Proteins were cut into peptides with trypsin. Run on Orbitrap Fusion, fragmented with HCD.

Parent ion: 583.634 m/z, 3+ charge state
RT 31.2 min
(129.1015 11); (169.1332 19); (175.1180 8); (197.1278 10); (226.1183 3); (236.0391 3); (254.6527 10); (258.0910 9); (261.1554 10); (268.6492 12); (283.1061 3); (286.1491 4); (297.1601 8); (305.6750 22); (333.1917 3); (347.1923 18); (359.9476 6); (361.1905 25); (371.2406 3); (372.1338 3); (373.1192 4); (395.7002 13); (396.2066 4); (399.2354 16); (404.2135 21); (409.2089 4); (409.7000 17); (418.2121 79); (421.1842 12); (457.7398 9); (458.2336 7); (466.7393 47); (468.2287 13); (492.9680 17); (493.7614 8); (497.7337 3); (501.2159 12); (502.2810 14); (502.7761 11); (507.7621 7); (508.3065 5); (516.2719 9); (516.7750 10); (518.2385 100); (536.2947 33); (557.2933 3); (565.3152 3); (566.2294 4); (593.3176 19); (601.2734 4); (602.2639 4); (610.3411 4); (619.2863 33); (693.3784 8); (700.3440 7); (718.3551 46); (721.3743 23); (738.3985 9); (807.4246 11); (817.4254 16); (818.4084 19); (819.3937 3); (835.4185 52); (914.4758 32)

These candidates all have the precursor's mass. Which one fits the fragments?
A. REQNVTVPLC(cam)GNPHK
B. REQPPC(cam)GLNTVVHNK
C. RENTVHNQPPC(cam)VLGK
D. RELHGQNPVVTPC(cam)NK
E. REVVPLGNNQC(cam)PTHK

D
For the b and y ions, the match counts are 1 for A, 2 for B, 1 for C, 21 for D and 1 for E.

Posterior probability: 0.99
Fragment matches: y(1)-H2O at 129.1015, int(PV-CO) at 169.1332, int(PV) at 197.1278, int(PC(cam)) at 258.0910, y(2) at 261.1554, b(4)++ at 268.6492, b(2) at 286.1491, b(5)++ at 297.1601, b(6)++ at 361.1905, a(3) at 371.2406, int(PC(cam)N) at 372.1338, b(3) at 399.2354, y(7)++ at 409.2089, b(7)-NH3++ at 409.7000, b(7)++ at 418.2121, y(3) at 421.1842, y(8)++ at 457.7398, b(8)++ at 466.7393, y(4)-NH3 at 501.2159, b(9)-NH3++ at 507.7621, b(9)++ at 516.2719, b(9)++ isotope at 516.7750, y(4) at 518.2385, b(4) at 536.2947, b(10)-NH3++ at 557.2933, b(5) at 593.3176, y(5)-H2O at 601.2734, y(5)-NH3 at 602.2639, y(5) at 619.2863, a(6) at 693.3784, y(6)-H2O at 700.3440, y(6) at 718.3551, b(6) at 721.3743, a(7) at 807.4246, y(7) at 817.4254, b(7) at 835.4185, y(8) at 914.4758